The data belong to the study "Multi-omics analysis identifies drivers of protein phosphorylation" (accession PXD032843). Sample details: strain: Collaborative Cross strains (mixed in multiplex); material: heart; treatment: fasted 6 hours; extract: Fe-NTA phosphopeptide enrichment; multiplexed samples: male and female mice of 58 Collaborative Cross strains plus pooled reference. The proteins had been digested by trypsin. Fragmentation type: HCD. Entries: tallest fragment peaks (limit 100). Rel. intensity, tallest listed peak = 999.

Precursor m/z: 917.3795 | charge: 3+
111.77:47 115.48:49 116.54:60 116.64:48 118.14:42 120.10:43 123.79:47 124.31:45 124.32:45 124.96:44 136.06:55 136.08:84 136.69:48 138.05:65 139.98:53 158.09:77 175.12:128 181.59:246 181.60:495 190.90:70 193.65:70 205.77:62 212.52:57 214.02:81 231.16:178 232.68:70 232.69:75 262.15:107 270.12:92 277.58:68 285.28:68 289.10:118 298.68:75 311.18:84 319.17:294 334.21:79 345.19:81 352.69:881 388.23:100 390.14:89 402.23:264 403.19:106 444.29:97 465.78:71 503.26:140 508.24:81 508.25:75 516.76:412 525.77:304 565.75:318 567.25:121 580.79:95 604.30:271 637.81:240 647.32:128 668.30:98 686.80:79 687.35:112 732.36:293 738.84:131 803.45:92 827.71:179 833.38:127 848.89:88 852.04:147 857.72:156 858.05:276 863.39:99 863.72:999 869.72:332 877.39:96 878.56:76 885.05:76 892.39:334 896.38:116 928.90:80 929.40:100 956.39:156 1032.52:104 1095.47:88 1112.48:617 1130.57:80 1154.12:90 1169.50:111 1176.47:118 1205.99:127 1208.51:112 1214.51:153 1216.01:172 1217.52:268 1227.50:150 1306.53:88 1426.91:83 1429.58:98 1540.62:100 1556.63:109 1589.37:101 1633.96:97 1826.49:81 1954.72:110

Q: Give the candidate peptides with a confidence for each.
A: (+304.21)-RC(+57.02)T(+79.97)VNDQNSDGYC(+57.02)QTGTM(+15.99)SR
Certainty: 99%

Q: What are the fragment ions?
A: imm(Y) 136.08, y1-NH3 158.09, y1 175.12, b1++ 231.16, y2 262.15, b2++ 311.18, y3-CH4SO 345.19, b3-H3PO4++ 352.69, internal-C(+57.02)QT 390.14, b4-H3PO4++ 402.23, y5-CH4SO 503.26, b5++ 508.24, b6-H3PO4++ 516.76, b6++ 565.75, y5 567.25, b7-H3PO4++ 580.79, y6-CH4SO 604.30, b8-H3PO4++ 637.81, y6 668.30, b8++ 686.80, y7-CH4SO 732.36, b10-H3PO4++ 738.84, b4-H3PO4 803.45, b12-H3PO4++ 848.89, y8-CH4SO 892.39, b13-H3PO4++ 928.90, b13-H3PO4++ isotope 929.40, y8 956.39, b6-H3PO4 1032.52, b6-H2O 1112.48, y10 1176.47, y11-CH4SO 1227.50, b10-H2O 1556.63

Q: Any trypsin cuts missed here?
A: 1; cleavage was missed after R1.